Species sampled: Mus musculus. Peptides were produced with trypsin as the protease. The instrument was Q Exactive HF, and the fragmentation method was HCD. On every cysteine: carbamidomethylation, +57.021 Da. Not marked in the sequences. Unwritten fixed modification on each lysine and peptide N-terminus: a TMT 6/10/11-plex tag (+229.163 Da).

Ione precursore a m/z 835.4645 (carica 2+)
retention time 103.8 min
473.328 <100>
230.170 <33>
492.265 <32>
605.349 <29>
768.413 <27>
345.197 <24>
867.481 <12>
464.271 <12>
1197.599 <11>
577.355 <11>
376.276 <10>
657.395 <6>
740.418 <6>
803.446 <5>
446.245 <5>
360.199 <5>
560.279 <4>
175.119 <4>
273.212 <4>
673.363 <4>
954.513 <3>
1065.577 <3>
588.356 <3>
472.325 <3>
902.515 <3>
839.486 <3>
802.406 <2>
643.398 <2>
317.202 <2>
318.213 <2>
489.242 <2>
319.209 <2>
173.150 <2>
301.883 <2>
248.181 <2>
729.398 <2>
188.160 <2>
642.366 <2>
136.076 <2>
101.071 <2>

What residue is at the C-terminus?
K (lysine).

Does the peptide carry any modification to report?
The answer is no.

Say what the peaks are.
y(1) +K (376.276) | y(2) +P (473.328) | y(3) +D (588.356) | y(5) +SQ (803.446) | y(6) +V (902.515) | y(7) +Y (1065.577) | b(1) +D (345.197) | b(2) +F (492.265) | b(3) +I (605.349) | b(4) +Y (768.413) | b(5) +V (867.481) | b(6) +S (954.513) | b(8) +QD (1197.599) | a(1) (317.202) | a(2) (464.271) | a(3) (577.355) | a(4) (740.418) | a(5) (839.486) | imm(Q) (101.071) | imm(Y) (136.076) | cleaved tag (230.170)

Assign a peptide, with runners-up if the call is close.
DFIYVSQDPK - 99%

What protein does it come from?
Trifunctional enzyme subunit beta, mitochondrial (Hadhb, Q99JY0), residues 340 to 349.

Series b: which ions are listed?
b1, b2, b3, b4, b5, b6 and b8.